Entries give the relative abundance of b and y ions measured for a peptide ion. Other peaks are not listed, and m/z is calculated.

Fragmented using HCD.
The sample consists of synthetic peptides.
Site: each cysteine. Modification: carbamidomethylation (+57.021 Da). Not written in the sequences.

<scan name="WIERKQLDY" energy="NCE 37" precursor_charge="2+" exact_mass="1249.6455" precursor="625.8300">
<x>182.08 297.11 300.17 421.24 535.29 585.31 713.41 822.45 841.47 951.49 1064.57 1069.58</x>
<i>100.0 32.5 10.3 19.0 10.0 15.9 40.0 18.4 31.1 71.0 65.3 12.5</i>
<ann>"y1" "y2" "b2" "b6++" "b8++" "b4" "b5" "y6" "b6" "y7" "y8" "b8"</ann>
</scan>

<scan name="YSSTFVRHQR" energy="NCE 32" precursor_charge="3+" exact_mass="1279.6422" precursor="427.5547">
<x>175.12 220.62 251.10 298.67 303.18 348.21 421.74 440.24 472.26 489.74 515.78 559.30 596.34 842.47</x>
<i>9.7 0.3 3.5 0.9 2.3 2.4 6.0 6.3 9.9 0.6 55.0 100.0 0.5 0.2</i>
<ann>"y1" "y3++" "b2" "y4++" "y2" "y5++" "y6++" "y3" "y7++" "b8++" "y8++" "y9++" "y4" "y6"</ann>
</scan>

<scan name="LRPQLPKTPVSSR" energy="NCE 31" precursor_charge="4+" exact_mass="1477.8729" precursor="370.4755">
<x>175.12 248.16 262.15 270.19 273.16 304.70 349.18 353.22 417.27 436.25 448.25 467.80 495.30 516.32 545.30 608.39 646.35 833.54</x>
<i>51.3 4.4 14.1 12.6 3.4 6.5 100.0 4.1 4.9 5.1 6.8 44.1 46.0 3.2 14.9 20.2 10.6 3.8</i>
<ann>"y1" "b4++" "y2" "b2" "y5++" "b5++" "y3" "b6++" "b7++" "y8++" "y4" "b8++" "b4" "b9++" "y5" "b5" "y6" "b7"</ann>
</scan>

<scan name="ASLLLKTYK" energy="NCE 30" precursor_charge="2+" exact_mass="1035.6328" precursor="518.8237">
<x>147.11 159.08 272.16 310.18 364.24 383.25 385.24 411.22 439.79 483.31 498.33 539.32 652.40 727.47 765.49 878.57 890.53 965.60</x>
<i>56.9 26.0 35.9 17.3 2.0 16.1 22.4 36.8 67.7 50.0 5.9 45.5 96.4 8.3 100.0 31.5 5.8 10.5</i>
<ann>"y1" "b2" "b3" "y2" "b7++" "y6++" "b4" "y3" "y7++" "y8++" "b5" "y4" "y5" "b7" "y6" "y7" "b8" "y8"</ann>
</scan>

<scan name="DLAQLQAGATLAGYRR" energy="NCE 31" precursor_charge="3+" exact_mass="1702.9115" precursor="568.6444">
<x>175.12 229.12 300.16 368.22 418.74 428.21 454.26 482.77 518.29 541.30 551.30 582.32 622.34 638.86 702.89 738.41 836.47 964.53 1035.57</x>
<i>3.6 39.2 11.7 0.5 1.7 5.9 2.3 15.1 32.8 2.4 1.8 60.1 1.7 100.0 61.0 97.1 0.5 1.4 1.3</i>
<ann>"y1" "b2" "b3" "y6++" "y7++" "b4" "y8++" "y9++" "y10++" "b5" "y4" "y11++" "y5" "y12++" "y13++" "y14++" "y7" "y9" "y10"</ann>
</scan>

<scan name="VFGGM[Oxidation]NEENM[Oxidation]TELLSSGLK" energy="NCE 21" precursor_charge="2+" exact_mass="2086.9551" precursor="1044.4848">
<x>147.11 247.14 260.20 317.22 404.25 491.28 508.22 604.37 622.27 717.45 751.31 790.88 846.49 864.39 880.35 892.91 921.42 947.54 994.39 994.95 1094.58 1141.43 1208.62 1242.48 1337.66 1371.52 1466.70 1484.60 1580.75 1597.69 1684.72 1771.75 1841.83 1941.86</x>
<i>7.0 2.2 1.6 11.3 18.1 67.7 12.8 28.5 8.3 24.1 16.1 1.3 9.7 12.2 13.2 19.5 100.0 14.7 7.0 28.6 10.7 5.1 30.2 2.9 24.0 9.9 9.7 10.5 15.0 18.0 5.3 1.8 2.9 2.6</i>
<ann>"y1" "b2" "y2" "y3" "y4" "y5" "b5" "y6" "b6" "y7" "b7" "y14++" "y8" "y15++" "b8" "y16++" "y17++" "y9" "b9" "y18++" "y10" "b10" "y11" "b11" "y12" "b12" "y13" "b13" "y14" "b14" "b15" "b16" "y17" "b18"</ann>
</scan>

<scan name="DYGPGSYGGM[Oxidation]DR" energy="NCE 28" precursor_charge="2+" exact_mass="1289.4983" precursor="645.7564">
<x>175.12 279.10 290.15 336.12 357.65 401.16 429.67 433.17 437.18 478.20 490.19 494.20 506.71 551.22 577.23 588.24 714.29 740.29 801.32 858.34 955.39 1012.42</x>
<i>5.0 14.9 1.4 7.8 0.5 0.3 0.3 2.0 1.0 100.0 2.9 6.2 88.9 40.6 3.3 2.8 33.2 2.1 17.5 21.5 20.4 22.0</i>
<ann>"y1" "b2" "y2" "b3" "y6++" "y7++" "y8++" "b4" "y3" "y9++" "b5" "y4" "y10++" "y5" "b6" "y11++" "y6" "b7" "y7" "y8" "y9" "y10"</ann>
</scan>

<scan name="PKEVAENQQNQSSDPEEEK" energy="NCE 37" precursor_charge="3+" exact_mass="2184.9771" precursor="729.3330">
<x>147.11 226.15 276.16 355.20 384.70 405.20 454.27 525.30 631.29 654.35 746.32 768.39 833.35 896.45 920.38 1024.51 1162.49</x>
<i>8.1 14.4 4.7 12.8 3.0 11.8 4.4 9.6 100.0 12.1 9.4 8.8 11.6 3.8 31.8 3.7 9.2</i>
<ann>"y1" "b2" "y2" "b3" "b7++" "y3" "b4" "b5" "y5" "b6" "y6" "b7" "y7" "b8" "y8" "b9" "y10"</ann>
</scan>

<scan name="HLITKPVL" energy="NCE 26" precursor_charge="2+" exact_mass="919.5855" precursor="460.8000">
<x>132.10 231.17 251.15 297.19 328.22 345.72 364.23 395.25 456.32 465.28 557.37 593.38 670.45 690.43 783.53 789.50</x>
<i>2.7 2.8 100.0 1.2 45.4 24.3 23.4 89.6 12.8 10.5 16.9 26.9 73.5 1.2 32.0 3.0</i>
<ann>"y1" "y2" "b2" "b5++" "y3" "b6++" "b3" "b7++" "y4" "b4" "y5" "b5" "y6" "b6" "y7" "b7"</ann>
</scan>